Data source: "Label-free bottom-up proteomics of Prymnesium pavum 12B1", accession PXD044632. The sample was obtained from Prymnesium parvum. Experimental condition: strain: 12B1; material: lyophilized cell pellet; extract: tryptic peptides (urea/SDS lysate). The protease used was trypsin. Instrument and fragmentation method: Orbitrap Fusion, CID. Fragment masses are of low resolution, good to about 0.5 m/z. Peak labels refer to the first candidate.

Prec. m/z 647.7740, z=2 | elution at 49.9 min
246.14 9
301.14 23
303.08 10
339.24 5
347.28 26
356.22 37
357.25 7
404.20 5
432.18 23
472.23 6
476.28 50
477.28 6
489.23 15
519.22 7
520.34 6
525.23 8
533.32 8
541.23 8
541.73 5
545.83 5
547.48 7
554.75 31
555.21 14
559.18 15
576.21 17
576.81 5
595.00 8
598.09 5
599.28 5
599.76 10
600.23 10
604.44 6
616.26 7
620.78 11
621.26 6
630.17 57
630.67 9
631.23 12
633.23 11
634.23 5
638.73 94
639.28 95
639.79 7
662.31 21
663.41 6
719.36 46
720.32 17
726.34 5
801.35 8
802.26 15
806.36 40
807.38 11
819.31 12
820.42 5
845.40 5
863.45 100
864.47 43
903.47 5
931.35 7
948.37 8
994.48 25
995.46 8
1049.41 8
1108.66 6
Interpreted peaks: 246.14 y2 +AR, 347.28 y3 +T, 476.28 y4 +E, 662.31 y5 +W, 719.36 y6 +G, 806.36 y7 +S, 863.45 y8 +G, 994.48 y9 +M, 554.75 y10++ +N, 301.14 b3 +GEN, 432.18 b4 +M, 489.23 b5 +G, 576.21 b6 +S, 633.23 b7 +G, 819.31 b8 +W, 948.37 b9 +E, 1049.41 b10 +T, 845.40 y8-H2O, 472.23 b5-NH3, 559.18 b6-NH3, 616.26 b7-NH3, 801.35 b8-H2O, 802.26 b8-NH3, 931.35 b9-NH3, 404.20 a4, 638.73 prec-H2O++, 477.28 y4 13C, 634.23 b7 13C, 663.41 y5 13C, 720.32 y6 13C, 807.38 y7 13C, 820.42 b8 13C, 864.47 y8 13C, 995.46 y9 13C
Match: GENMGSGWETAR
Probability: 99%
Alternative assignments: -
Elemental formula: C52H79N17O20S | Precursor mass error: -5.7 ppm | Intensity explained: 65% | Protein: Allantoicase domain-containing protein (AB1Y20_002903, A0AB34JAF7) | Location: 307-318 | Taxon: Prymnesium parvum | Stretches of unproven order: G1-E2, A11-R12